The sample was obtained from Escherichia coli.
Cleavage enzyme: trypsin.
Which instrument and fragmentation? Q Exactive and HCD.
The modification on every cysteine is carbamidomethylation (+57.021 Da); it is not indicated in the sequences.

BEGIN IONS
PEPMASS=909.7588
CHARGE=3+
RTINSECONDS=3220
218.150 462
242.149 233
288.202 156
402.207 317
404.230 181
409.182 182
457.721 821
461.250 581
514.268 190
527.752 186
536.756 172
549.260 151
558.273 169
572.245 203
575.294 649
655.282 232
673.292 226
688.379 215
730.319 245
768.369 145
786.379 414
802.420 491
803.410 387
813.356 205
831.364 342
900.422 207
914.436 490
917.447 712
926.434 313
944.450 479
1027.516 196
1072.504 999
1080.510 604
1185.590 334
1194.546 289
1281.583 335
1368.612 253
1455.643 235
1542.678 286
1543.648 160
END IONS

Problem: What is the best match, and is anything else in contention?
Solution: SAPSSHYTLQLSSSSNYDNLNGWAK - firm

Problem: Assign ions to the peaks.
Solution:
1072.504 → b10
917.447 → y8
575.294 → y5
1080.510 → y9
461.250 → y4
802.420 → y7
944.450 → b9
218.150 → y2
831.364 → b8
1281.583 → y11
1185.590 → b11
926.434 → b9-H2O
1194.546 → y10
1542.678 → y14
1368.612 → y12
730.319 → b7
1455.643 → y13
242.149 → int LQ
673.292 → int PSSHYT
688.379 → y6
900.422 → y8-NH3
813.356 → b8-H2O
572.245 → int PSSHY
527.752 → b10-H2O++
409.182 → int PSSH
404.230 → y3
536.756 → b10++

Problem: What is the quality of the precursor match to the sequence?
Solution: The theoretical m/z is 909.7597, which gives an error of -1.0 ppm.

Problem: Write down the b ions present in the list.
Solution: b7, b8, b9, b10 and b11.

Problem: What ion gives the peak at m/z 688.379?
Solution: What appears at m/z 688.379 is y6, namely the last 6 residues (LNGWAK), charge 1+.

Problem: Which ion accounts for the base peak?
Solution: The annotation at m/z 1072.504 is b10, which stands for the first 10 residues (SAPSSHYTLQ), charge 1+.